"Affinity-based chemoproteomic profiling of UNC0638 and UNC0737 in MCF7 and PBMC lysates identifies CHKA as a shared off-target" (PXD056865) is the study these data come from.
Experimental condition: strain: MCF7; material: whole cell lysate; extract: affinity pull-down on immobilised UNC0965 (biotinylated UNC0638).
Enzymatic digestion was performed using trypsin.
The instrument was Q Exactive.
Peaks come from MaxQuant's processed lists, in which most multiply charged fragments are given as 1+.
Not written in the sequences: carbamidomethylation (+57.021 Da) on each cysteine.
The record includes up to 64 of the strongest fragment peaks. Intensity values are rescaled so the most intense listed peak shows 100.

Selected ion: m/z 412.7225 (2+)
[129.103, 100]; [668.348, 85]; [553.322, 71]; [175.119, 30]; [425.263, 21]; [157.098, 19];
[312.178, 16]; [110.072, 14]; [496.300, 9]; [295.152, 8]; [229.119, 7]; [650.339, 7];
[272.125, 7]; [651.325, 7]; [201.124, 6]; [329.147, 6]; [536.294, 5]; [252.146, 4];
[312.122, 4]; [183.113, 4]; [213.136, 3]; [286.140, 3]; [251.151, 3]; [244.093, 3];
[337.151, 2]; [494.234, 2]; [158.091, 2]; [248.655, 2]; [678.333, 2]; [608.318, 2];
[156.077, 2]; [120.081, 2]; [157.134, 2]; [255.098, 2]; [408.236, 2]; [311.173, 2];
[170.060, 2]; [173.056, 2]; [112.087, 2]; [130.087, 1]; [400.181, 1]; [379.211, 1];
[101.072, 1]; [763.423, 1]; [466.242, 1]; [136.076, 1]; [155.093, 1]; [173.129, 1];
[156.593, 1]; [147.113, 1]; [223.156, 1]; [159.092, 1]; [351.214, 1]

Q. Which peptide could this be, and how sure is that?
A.
* [Carbamyl]-IDGALHR	85%
* something else	15%

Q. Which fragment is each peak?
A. 175.119 y1 +R, 312.178 y2 +H, 425.263 y3 +L, 496.300 y4 +A, 248.655 y4^2, 553.322 y5 +G, 668.348 y6 +D, 157.098 b1 +[Carbamyl]-I, 272.125 b2 +D, 329.147 b3 +G, 400.181 b4 +A, 158.091 y1-17, 295.152 y2-17, 408.236 y3-17, 536.294 y5-17, 650.339 y6-18, 651.325 y6-17, 129.103 a1, 173.056 internal-DG, 223.156 internal-LH-28, 244.093 internal-DGA, 251.151 internal-LH, 379.211 internal-GALH, 110.072 imm H, 112.087 imm R-17

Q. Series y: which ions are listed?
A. y1, y2, y3, y4, y5 and y6.

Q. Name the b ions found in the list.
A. b1, b2, b3 and b4.

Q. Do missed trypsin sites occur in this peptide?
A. No missed sites.